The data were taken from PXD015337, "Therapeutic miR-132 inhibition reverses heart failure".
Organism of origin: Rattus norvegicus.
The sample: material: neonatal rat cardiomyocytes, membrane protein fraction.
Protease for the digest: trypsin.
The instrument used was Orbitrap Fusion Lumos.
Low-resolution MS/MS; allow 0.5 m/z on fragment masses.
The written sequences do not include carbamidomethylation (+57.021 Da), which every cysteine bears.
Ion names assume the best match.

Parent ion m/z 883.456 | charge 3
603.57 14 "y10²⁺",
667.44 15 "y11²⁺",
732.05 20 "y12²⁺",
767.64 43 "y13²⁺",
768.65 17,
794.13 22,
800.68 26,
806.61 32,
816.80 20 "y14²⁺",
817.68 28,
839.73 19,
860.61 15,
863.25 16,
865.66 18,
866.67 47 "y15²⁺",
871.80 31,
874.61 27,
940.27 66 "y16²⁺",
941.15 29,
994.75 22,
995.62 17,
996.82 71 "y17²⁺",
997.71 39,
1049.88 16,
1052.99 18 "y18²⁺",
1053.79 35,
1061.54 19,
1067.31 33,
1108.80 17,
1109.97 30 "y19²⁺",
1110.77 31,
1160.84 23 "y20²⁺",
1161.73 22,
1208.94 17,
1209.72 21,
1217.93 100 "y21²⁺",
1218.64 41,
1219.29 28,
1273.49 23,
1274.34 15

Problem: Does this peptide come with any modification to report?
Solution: Modifications to report: none.

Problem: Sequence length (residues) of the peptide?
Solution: 23 residues.

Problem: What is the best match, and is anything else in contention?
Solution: LTNTNLLFVVAEKPLCSQCEVGR (very high)

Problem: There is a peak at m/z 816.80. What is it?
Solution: m/z 816.80 is identified as y14²⁺, representing the last 14 residues (VAEKPLCSQCEVGR), charge 2+.